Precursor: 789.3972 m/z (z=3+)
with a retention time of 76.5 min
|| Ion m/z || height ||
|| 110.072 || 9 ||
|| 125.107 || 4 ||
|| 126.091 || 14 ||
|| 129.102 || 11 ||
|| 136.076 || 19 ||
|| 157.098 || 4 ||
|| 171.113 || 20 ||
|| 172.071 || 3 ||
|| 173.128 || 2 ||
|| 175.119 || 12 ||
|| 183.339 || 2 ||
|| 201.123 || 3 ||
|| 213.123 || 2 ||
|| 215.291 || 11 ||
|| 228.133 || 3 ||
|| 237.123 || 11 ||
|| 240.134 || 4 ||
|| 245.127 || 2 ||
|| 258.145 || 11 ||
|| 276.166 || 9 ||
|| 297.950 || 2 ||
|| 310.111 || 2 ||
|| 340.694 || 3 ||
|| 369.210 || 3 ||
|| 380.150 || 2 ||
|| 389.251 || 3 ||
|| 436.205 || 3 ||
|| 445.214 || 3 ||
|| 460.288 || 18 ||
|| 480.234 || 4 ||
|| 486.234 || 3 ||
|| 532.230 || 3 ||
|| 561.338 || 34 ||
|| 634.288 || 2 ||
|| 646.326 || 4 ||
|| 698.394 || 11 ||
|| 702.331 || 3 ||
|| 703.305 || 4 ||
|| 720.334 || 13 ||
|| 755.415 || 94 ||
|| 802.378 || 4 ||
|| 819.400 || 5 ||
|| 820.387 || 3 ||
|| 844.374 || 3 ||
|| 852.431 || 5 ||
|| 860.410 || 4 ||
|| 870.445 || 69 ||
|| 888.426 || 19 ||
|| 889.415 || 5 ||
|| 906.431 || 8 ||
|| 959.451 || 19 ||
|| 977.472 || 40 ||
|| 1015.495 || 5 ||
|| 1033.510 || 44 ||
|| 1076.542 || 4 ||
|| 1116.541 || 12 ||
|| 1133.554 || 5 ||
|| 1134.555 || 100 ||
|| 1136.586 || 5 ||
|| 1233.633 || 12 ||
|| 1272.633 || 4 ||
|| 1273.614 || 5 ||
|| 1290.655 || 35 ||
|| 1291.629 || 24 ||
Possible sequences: {"(+42.01)-KYSQGNVSAVGVTYDGHTALTR": 0.90}
Elemental formula: C102H160N30O35
Monoisotopic mass: 2365.1662 Da
Observed mass: 2365.170 Da
Stretches of unproven order: Y2-N6
What each peak is: Imm-H = 110.072 | int. VG-CO = 129.102 | Imm-Y = 136.076 | int. VG = 157.098 | b1+ = 171.113 | int. GN = 172.071 | int. VT-CO = 173.128 | y1+ = 175.119 | int. VT = 201.123 | int. AVG = 228.133 | int. VSA-H2O = 240.134 | int. VSA = 258.145 | y2+ = 276.166 | y6-H2O++ = 340.694 | y7-H2O++ = 369.210 | y3+ = 389.251 | b8-NH3++ = 445.214 | y4+ = 460.288 | b9-H2O++ = 480.234 | y5+ = 561.338 | y6+ = 698.394 | b6-H2O+ = 702.331 | b6-NH3+ = 703.305 | b6+ = 720.334 | y7+ = 755.415 | b7-NH3+ = 802.378 | b7+ = 819.400 | y8-H2O+ = 852.431 | y8+ = 870.445 | b8-H2O+ = 888.426 | b8-NH3+ = 889.415 | b8+ = 906.431 | b9-H2O+ = 959.451 | b9+ = 977.472 | y9-H2O+ = 1015.495 | y9+ = 1033.510 | b10+ = 1076.542 | b11-NH3+ = 1116.541 | b11+ = 1133.554 | y10+ = 1134.555 | y11+ = 1233.633 | y12-H2O+ = 1272.633 | y12-NH3+ = 1273.614 | y12+ = 1290.655

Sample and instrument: The peptides come from proteins digested with trypsin. Spectrometer: Q Exactive HF.